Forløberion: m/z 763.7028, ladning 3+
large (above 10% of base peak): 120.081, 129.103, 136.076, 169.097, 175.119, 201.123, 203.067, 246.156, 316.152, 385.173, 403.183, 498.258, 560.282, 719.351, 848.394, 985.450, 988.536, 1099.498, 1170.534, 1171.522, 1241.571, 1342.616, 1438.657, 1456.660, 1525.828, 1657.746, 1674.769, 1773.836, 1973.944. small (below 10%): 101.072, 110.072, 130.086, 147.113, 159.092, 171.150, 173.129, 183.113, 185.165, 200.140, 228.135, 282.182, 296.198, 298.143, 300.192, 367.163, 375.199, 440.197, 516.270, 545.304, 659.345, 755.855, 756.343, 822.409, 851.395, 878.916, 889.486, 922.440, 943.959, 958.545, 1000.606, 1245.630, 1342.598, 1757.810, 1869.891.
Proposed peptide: SDLSLVFANTAANHEC[+71.0371]GLEAR
Confidence: 90%
Lower-ranked matches: none close
Formula: C96H153N29O34S | Calculated monoisotopic mass: 2288.0855 Da | Precursor error: +0.4 ppm | Share of listed intensity explained: 70% | Bonds covered: 17 of 20 | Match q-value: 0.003 | Protein match: Golgi/lysosome glycoprotein 1 (Tb08.26N11.310, Q581Z5) | Order not fixed by the main ion series: S1-D2, F7-A8, G17-L18
Fragment assignments:
* 1674.769 = y15+
* 1773.836 = y16+
* 385.173 = b4-H2O+
* 1657.746 = y15-NH3+
* 1456.660 = y13+
* 120.081 = imm. F
* 1241.571 = y11+
* 246.156 = y2+
* 201.123 = LS internal
* 848.394 = y7+
* 175.119 = y1+
* 403.183 = b4+
* 985.450 = y8+
* 1342.616 = y12+
* 1973.944 = y18+
* 316.152 = b3+
* 1170.534 = y10+
* 719.351 = y6+
* 1438.657 = y13-H2O+
* 203.067 = b2+
* 1099.498 = y9+
* 498.258 = b5-H2O+
* 943.959 = y17++
* 110.072 = imm. H
* 173.129 = LS-CO internal
* 878.916 = y16-NH3++
* 545.304 = y5+
* 516.270 = b5+
* 298.143 = b3-H2O+
* 300.192 = SLV internal
* 282.182 = SLV-H2O internal
* 375.199 = y3+
* 1869.891 = y17-NH3+
* 183.113 = LS-H2O internal

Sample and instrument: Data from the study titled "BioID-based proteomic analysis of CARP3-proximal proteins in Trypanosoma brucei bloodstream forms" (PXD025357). Sample from Trypanosoma brucei. Sample details: material: cells; time: bloodstream form. The proteins had been digested by trypsin. Recorded on Q Exactive. These are deconvoluted peaks, so an ion of higher charge, the precursor included, can appear at its 1+ m/z.